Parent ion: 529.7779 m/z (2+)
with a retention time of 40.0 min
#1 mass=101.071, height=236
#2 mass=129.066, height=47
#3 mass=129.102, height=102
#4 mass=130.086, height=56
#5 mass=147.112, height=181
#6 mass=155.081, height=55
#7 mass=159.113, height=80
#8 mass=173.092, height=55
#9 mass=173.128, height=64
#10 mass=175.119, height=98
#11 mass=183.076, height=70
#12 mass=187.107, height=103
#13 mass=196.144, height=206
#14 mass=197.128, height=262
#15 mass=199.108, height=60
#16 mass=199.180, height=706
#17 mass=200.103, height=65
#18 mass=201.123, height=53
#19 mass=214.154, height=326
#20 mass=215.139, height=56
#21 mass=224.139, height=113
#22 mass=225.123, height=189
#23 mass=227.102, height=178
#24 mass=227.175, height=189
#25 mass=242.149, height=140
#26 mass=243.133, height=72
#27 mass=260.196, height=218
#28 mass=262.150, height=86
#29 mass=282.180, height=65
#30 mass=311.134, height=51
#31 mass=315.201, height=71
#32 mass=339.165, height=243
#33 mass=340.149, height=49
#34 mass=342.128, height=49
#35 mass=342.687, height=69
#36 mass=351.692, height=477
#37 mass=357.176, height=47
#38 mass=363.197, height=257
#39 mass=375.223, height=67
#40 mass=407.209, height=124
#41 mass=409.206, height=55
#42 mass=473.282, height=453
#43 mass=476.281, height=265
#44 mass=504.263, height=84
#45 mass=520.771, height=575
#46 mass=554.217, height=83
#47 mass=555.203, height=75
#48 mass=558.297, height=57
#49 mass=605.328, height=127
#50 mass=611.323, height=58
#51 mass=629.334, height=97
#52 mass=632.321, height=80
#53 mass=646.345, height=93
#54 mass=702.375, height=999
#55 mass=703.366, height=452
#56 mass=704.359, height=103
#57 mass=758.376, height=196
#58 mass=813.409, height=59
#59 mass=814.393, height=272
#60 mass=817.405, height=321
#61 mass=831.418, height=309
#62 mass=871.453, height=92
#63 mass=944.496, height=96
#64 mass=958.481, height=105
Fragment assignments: 175.12 y1, 262.15 y2, 363.20 y3, 476.28 y4, 605.33 y5, 702.38 y6, 351.69 y6^2, 817.41 y7, 409.21 y7^2, 242.15 b2, 357.18 b3, 342.69 y6-H2O^2, 224.14 b2-H2O, 225.12 b2-NH3, 339.17 b3-H2O, 340.15 b3-NH3, 101.07 a1, 214.15 a2, 520.77 precursor-H2O^2, 197.13 int(IT-H2O), 199.11 int(PE-CO), 215.14 int(IT), 227.10 int(PE), 243.13 int(EI), 342.13 int(DPE)
Suggested sequence: QLDPEITSR (confidence 0.99)
Formula: C44H75N13O17; Source protein: J domain-containing protein (AXG93_2931s1550, A0A176VXB1); Protein positions: 296-304

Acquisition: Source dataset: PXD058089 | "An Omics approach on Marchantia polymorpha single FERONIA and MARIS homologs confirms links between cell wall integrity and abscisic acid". Sample source (organism): Marchantia polymorpha. Conditions of this sample: run type: fraction series; material: thallus with rhizoids; pooled conditions: Tak-1, Tak-2, Mpfer-1, Mpmri-1; extract: strong cation exchange fractionation; fraction: SCX fraction 5. Peptides were produced with trypsin as the protease. Precursors were fragmented using HCD; instrument: Q Exactive Plus.